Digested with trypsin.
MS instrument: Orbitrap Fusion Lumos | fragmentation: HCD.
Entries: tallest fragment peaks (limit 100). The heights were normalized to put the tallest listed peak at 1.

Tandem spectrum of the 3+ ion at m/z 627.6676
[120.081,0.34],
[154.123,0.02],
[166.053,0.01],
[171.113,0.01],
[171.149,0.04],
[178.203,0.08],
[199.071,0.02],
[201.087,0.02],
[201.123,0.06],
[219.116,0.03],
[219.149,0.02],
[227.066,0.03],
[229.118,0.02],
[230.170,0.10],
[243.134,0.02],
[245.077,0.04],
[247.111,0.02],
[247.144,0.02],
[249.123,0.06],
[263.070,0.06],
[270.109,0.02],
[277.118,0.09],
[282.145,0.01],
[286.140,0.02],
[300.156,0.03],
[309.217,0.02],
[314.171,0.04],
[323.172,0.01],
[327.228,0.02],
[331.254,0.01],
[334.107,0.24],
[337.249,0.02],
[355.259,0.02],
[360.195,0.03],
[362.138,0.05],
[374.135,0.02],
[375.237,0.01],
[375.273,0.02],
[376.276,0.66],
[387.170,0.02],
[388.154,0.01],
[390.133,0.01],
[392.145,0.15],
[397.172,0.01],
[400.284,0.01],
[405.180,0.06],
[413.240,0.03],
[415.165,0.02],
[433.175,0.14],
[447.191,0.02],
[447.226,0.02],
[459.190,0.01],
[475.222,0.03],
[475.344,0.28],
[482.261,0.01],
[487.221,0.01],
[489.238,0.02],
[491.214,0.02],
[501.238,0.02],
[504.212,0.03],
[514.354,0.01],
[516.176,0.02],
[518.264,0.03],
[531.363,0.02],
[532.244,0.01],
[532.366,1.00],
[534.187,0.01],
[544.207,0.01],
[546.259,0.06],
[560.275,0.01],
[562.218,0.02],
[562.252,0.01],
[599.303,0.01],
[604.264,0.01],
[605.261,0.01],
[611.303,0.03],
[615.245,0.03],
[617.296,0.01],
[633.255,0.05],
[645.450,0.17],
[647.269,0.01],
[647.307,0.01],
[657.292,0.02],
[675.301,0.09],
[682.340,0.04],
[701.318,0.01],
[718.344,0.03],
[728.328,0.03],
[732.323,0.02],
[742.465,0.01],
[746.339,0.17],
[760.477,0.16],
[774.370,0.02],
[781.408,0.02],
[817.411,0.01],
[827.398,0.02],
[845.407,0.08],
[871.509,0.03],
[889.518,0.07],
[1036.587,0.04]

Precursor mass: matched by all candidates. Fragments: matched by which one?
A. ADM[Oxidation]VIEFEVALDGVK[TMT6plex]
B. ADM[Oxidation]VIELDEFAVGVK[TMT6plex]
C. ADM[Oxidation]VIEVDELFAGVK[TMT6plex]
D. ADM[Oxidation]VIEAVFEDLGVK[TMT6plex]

D, ADM[Oxidation]VIEAVFEDLGVK[TMT6plex]. Matched b and y fragment ions: 8 for A, 7 for B, 8 for C and 13 for D.

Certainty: confident
What each peak is: y3 532.366, y1 376.276, Imm-F 120.081, y2 475.344, b3 334.107, b7 746.339, y4 645.450, y5 760.477, FED internal 392.145, b4 433.175, tag ion 230.170, FE internal 277.118, b6 675.301, b8 845.407, y6 889.518, FE-CO internal 249.123, a4 405.180, b5 546.259, DM[Oxidation] internal 263.070, DL-CO internal 201.123, DM[Oxidation]V internal 362.138, IEA internal 314.171, b7-CH4SO 682.340, y7 1036.587, ED internal 245.077, a5 518.264, b7-H2O 728.328, M[Oxidation]V-CO internal 219.116, a7 718.344, ED-H2O internal 227.066, M[Oxidation]VI internal 360.195, EAV internal 300.156, DM[Oxidation]VI internal 475.222, y6-H2O 871.509, VIEA internal 413.240, b6-CH4SO 611.303, EA internal 201.087, b8-CH4SO 781.408, VF-CO internal 219.149, DLG internal 286.140, IE internal 243.134, FED-H2O internal 374.135, VF internal 247.144, DL internal 229.118, M[Oxidation]V internal 247.111, b4-H2O 415.165, M[Oxidation]VIE internal 489.238, b3-CH4SO 270.109, VFED internal 491.214, b8-H2O 827.398, EAVF internal 447.226, b6-H2O 657.292, AV internal 171.113, b5-CH4SO 482.261, y5-H2O 742.465, a6 647.307, a8 817.411, EAV-H2O internal 282.145, y3-H2O 514.354